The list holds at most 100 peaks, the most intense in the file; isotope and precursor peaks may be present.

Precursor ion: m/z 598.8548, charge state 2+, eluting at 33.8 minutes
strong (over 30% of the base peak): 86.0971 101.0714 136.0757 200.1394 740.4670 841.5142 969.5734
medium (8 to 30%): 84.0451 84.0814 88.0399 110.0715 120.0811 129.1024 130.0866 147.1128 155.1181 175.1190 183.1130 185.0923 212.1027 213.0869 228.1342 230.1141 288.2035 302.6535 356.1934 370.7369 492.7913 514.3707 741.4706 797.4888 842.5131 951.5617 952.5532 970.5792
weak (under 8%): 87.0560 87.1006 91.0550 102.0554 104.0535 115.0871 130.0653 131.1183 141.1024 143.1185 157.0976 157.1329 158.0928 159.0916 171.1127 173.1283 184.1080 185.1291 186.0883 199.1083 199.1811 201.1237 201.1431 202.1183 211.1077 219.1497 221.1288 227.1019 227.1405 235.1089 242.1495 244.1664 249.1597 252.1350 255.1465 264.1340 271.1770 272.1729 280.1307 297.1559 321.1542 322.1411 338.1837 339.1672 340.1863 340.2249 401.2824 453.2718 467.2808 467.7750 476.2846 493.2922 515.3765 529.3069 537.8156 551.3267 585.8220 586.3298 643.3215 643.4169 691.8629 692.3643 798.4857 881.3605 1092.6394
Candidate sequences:
1. NLQTPELLIR - 99%
PTMs: none | Calculated monoisotopic mass: 1195.6925 Da | Mass error: +2.2 ppm | Bond coverage: 7 of 9 | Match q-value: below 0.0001 | Protein match: SPRY domain containing protein (EmuJ_000446700, A0A068XYB7) | Neutral mass: 1195.695 Da
Fragment ions: y1 (175.1190) | y2 (288.2035) | y4 (514.3707) | y5 (643.4169) | y6 (740.4670) | y6(2+) (370.7369) | y7 (841.5142) | y8 (969.5734) | b2 (228.1342) | b3 (356.1934) | y1-NH3 (158.0928) | y2-NH3 (271.1770) | y8-H2O (951.5617) | y8-NH3 (952.5532) | y8-H2O(2+) (476.2846) | b2-NH3 (211.1077) | b3-H2O (338.1837) | b3-NH3 (339.1672) | a1 (87.0560) | a2 (200.1394) | int(TP-CO) (171.1127) | int(TP) (199.1083) | int(QT-CO) (202.1183) | int(QT-H2O) (212.1027) | int(PE) (227.1019) | int(QT) (230.1141) | int(LQ) (242.1495) | int(PEL) (340.1863) | int(PELL) (453.2718) | immonium E-H2O (84.0451) | immonium L/I (86.0971) | immonium Q (101.0714) | immonium E (102.0554) | immonium L/I iso1 (87.1006) | a2 iso1 (201.1431) | y4 iso1 (515.3765) | y6 iso1 (741.4706) | y7 iso1 (842.5131) | y8 iso1 (970.5792)

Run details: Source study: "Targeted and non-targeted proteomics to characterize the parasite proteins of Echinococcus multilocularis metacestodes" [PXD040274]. Sample from Echinococcus multilocularis. Proteolysis: trypsin. Fragmentation type: HCD.